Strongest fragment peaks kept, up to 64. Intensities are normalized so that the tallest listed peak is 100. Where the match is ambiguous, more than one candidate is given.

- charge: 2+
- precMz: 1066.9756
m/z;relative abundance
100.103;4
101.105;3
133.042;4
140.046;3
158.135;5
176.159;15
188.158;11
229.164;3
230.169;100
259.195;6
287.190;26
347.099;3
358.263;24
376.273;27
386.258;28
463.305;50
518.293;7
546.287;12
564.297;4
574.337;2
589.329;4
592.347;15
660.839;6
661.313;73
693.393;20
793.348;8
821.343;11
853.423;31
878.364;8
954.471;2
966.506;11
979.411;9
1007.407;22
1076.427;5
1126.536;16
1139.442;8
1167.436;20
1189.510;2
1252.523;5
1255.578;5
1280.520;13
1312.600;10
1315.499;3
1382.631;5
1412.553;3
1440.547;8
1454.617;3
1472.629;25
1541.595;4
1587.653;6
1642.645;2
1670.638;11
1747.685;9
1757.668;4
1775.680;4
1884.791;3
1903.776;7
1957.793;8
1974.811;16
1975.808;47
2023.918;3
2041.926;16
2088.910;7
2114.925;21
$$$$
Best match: (+229.16)-GVC(+57.02)DC(+57.02)GEC(+57.02)IC(+57.02)TESK(+229.16) 0.99
Modifications: a TMT 6/10/11-plex tag on the N-terminus, carbamidomethylation on C3, carbamidomethylation on C5, carbamidomethylation on C8, carbamidomethylation on C10 and a TMT 6/10/11-plex tag on K14
Formula: C78[13C]8H143N21[15N]2O31S4
Theoretical neutral mass: 2131.9412 Da
Intensity explained: 76%
Bonds covered: 13 of 13
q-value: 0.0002
Protein: Integrin beta (NEMVEDRAFT_v1g80868, A7RGD5)
Position in protein: 504-517
Residues whose order the peaks leave open: none
Identified fragments: imm. C(cam) = 133.042 | whole tag = 230.169 | a1 = 259.195 | b1 = 287.190 | C(+57.02)GE internal = 347.099 | a2 = 358.263 | y1 = 376.273 | b2 = 386.258 | y2 = 463.305 | a3 = 518.293 | b3 = 546.287 | y3-H2O = 574.337 | y3 = 592.347 | b4 = 661.313 | y4 = 693.393 | a5 = 793.348 | b5 = 821.343 | y5 = 853.423 | b6 = 878.364 | y6 = 966.506 | a7 = 979.411 | b7 = 1007.407 | y7 = 1126.536 | a8 = 1139.442 | b8 = 1167.436 | a9 = 1252.523 | y8 = 1255.578 | b9 = 1280.520 | y9 = 1312.600 | a10 = 1412.553 | b10 = 1440.547 | y10-H2O = 1454.617 | y10 = 1472.629 | b11 = 1541.595 | y11 = 1587.653 | a12 = 1642.645 | b12 = 1670.638 | y12 = 1747.685 | b13 = 1757.668

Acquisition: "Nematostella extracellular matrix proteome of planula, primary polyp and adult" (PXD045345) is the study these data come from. Species sampled: Nematostella vectensis. Recorded for this sample: material: decellularized mesoglea (extracellular matrix). The protease here was trypsin. Acquisition instrument: Q Exactive.